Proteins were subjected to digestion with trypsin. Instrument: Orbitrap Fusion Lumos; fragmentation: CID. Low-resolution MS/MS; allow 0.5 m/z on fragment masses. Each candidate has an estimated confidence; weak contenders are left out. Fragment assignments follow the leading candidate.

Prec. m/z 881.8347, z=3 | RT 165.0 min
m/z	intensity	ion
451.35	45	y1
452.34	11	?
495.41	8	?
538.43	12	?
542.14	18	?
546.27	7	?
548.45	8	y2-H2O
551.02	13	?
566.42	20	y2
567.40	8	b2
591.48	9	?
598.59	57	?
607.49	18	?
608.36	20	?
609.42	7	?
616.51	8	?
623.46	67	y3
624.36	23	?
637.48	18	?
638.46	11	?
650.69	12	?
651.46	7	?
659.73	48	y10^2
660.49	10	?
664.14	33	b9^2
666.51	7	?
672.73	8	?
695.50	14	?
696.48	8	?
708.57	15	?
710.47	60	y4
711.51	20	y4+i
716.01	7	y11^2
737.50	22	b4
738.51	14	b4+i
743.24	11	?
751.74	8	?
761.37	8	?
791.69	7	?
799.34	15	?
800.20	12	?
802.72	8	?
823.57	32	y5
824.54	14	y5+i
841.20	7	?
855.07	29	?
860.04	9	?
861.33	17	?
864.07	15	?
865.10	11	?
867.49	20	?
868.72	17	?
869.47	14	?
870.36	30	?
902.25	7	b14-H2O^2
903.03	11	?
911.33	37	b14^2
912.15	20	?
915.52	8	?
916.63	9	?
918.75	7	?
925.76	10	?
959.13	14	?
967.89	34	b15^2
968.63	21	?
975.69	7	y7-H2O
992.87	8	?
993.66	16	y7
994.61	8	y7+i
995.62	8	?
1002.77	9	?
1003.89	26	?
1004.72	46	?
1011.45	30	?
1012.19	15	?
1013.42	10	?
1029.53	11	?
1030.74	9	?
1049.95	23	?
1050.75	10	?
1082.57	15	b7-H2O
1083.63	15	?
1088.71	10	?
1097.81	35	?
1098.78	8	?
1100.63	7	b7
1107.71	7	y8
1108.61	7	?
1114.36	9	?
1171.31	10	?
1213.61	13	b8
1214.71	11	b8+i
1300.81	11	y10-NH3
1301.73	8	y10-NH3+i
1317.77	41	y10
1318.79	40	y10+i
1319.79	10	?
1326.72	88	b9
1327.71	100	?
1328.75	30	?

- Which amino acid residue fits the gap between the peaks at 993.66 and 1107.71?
  The two peaks differ by 114.05; this matches asparagine (N), residue mass 114.04.

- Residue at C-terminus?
  K = lysine.

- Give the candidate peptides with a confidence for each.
  [+304.2071]-FDGIFESLLPINGLLSGDK[+304.2071] - near certain, 99%

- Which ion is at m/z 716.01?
  For m/z 716.01, the assignment is y11^2: the last 11 residues (LPINGLLSGDK), charge 2+.

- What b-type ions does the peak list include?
  b2, b4, b7, b8, b9, b14 and b15.

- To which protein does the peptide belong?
  Epidermal growth factor receptor substrate 15-like 1 (EPS15L1, Q9UBC2), residues 131 to 149.

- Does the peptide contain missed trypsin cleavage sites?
  Zero missed sites.